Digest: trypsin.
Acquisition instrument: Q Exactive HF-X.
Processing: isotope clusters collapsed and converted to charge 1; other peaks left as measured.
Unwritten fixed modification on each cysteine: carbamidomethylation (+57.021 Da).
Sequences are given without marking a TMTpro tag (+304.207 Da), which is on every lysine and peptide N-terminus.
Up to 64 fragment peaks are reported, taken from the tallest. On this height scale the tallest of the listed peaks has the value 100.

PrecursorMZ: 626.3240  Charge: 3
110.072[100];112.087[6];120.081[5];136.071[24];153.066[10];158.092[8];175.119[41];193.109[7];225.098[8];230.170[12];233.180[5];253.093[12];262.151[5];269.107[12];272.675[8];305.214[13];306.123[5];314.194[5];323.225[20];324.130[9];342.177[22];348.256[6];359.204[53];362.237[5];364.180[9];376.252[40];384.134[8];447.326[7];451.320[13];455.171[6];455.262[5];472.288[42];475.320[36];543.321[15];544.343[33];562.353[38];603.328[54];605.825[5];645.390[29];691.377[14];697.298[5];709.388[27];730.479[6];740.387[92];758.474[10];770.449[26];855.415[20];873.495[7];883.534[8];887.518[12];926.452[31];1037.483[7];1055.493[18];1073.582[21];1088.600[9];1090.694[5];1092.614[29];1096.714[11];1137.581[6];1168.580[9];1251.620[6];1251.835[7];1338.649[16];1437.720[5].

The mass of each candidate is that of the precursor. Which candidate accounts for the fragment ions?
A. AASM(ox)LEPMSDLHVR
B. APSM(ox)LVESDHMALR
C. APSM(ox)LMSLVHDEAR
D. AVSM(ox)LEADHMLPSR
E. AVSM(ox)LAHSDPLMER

D fits best.

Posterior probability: 99%
Peaks accounted for: y1 at 175.119 | y2 at 262.151 | y3 at 359.204 | y4 at 472.288 | y5 at 603.328 | y6 at 740.387 | y7 at 855.415 | y8 at 926.452 | y9 at 1055.493 | y10 at 1168.580 | b1 at 376.252 | b2 at 475.320 | b3 at 562.353 | b4 at 709.388 | b8 at 1137.581 | y1-NH3 at 158.092 | y3-NH3 at 342.177 | y4-NH3 at 455.262 | y9-H2O at 1037.483 | y11-CH4SO at 1251.620 | y12-CH4SO at 1338.649 | y13-CH4SO at 1437.720 | b3-H2O at 544.343 | b4-CH4SO at 645.390 | b4-H2O at 691.377 | b5-CH4SO at 758.474 | b6-CH4SO at 887.518 | b8-CH4SO at 1073.582 | a1 at 348.256 | a2 at 447.326 | internal-DH-CO at 225.098 | internal-DH at 253.093 | internal-HM at 269.107 | internal-ADH at 324.130 | internal-DHM at 384.134 | internal-ADHM at 455.171 | imm H at 110.072 | imm R-NH3 at 112.087 | tag ion at 305.214